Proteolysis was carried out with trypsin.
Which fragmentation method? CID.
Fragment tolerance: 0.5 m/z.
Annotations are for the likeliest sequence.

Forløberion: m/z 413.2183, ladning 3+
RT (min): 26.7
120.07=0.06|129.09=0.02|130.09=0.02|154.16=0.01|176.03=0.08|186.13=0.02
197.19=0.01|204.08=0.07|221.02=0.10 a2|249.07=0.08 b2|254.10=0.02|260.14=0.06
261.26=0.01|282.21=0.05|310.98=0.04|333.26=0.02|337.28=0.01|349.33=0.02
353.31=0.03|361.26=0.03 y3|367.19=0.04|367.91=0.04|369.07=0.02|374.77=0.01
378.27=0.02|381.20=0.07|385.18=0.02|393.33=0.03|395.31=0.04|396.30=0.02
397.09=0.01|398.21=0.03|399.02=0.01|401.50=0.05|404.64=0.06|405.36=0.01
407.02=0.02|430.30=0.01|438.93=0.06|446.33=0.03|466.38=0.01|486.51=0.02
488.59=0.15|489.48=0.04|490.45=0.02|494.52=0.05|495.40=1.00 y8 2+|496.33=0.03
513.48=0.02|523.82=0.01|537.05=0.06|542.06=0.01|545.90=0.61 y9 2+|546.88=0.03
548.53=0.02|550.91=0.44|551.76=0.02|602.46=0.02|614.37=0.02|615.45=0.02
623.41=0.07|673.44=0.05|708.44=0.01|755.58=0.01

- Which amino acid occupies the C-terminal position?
  K (lysine).

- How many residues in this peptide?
  10 amino acid residues.

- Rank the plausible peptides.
  FTLRDDELTK [near certain, 98%]

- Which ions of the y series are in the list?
  y3, y8 and y9.

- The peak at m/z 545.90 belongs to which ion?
  m/z 545.90 corresponds to y9 2+, i.e. the last 9 residues (TLRDDELTK), charge 2+.

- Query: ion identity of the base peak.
  The m/z 495.40 peak is y8 2+, meaning the last 8 residues (LRDDELTK), charge 2+.